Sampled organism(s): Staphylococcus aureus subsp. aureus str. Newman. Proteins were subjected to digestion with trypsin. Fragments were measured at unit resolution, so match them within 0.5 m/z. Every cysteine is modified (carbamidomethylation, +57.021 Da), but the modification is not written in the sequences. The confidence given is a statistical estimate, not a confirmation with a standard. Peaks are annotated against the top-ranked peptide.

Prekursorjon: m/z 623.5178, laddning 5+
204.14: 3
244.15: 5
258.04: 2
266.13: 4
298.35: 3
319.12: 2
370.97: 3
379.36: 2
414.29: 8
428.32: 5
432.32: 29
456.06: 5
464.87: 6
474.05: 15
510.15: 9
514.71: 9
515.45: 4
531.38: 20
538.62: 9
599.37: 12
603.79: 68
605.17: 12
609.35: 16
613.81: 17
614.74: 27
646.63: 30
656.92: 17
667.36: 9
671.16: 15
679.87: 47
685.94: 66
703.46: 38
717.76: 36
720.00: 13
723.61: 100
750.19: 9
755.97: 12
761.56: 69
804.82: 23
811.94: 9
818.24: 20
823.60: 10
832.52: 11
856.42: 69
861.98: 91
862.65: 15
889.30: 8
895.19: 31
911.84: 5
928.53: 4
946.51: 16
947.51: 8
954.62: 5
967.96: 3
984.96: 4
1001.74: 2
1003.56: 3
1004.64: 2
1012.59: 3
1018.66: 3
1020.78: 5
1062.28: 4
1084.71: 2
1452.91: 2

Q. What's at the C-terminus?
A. Lysine, written K.

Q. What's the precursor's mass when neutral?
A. The calculation (m/z − 1.00728) × 5 returns 3112.553 Da.

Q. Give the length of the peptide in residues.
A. A total of 28 residues.

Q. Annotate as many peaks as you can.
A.
204.14 → y2 +GK
319.12 → y3 +D
432.32 → y4 +I
531.38 → y5 +V
266.13 → y5^2+
703.46 → y7 +GD
832.52 → y8 +E
946.51 → y9 +N
474.05 → y9^2+
428.32 → b4
538.62 → b14^3+
656.92 → b17^3+ +LLQ
723.61 → b19^3+ +SL
761.56 → b20^3+ +N
823.60 → b22^3+ +EG
861.98 → b23^3+ +D
895.19 → b24^3+ +V
414.29 → y4-H2O
667.36 → b6-H2O
685.94 → b12^2+ or b18^3+
947.51 → y9 isotope

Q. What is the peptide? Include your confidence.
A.
  KAVEQEENDAKKDQLLQSLNEGDVIDGK - 99%

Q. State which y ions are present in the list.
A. y2, y3, y4, y5, y7, y8 and y9.

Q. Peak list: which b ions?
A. b4, b14, b17, b19, b20, b22, b23 and b24.

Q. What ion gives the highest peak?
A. It is b19^3+ at m/z 723.61: the first 19 residues (KAVEQEENDAKKDQLLQSL), charge 3+.

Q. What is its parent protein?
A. Small ribosomal subunit protein bS1 (rpsA, A0A0H3K8N9), residues 173 to 200.